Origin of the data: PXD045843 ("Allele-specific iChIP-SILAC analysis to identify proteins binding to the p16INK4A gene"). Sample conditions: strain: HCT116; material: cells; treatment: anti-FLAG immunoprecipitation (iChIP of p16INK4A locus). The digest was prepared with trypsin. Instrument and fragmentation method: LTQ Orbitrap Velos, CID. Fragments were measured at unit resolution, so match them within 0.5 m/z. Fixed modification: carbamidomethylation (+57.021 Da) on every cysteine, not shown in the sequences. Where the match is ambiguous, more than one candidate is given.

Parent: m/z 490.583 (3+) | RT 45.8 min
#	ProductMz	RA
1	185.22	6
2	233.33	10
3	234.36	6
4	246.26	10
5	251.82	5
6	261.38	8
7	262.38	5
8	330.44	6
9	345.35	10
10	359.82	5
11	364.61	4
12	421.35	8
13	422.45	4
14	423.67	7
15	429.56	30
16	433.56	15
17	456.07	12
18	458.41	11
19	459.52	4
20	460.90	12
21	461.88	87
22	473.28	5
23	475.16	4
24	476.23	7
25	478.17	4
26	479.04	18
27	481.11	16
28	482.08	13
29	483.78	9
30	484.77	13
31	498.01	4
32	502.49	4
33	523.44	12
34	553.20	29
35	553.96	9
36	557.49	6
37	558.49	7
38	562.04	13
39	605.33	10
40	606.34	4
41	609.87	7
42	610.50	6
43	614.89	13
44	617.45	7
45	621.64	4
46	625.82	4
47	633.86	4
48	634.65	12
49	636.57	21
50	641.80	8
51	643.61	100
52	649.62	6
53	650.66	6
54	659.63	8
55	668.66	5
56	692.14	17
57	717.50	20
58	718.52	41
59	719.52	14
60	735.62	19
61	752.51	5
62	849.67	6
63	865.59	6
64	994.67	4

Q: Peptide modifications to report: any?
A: Yes, the peptide is modified: cyclisation to pyroglutamate on the N-terminus.

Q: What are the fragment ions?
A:
605.33 → y5+
718.52 → y6+
359.82 → y6++
558.49 → y9++
752.51 → b6+
865.59 → b7+
433.56 → b7++
606.34 → y5+ 13C
719.52 → y6+ 13C

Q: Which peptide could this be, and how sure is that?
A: [-17.0265]-QNEFLHLKDTNK (probable)

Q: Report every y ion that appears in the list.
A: y5, y6 and y9.

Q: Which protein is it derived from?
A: Fibrous sheath-interacting protein 2 (FSIP2, Q5CZC0), residues 839 to 850.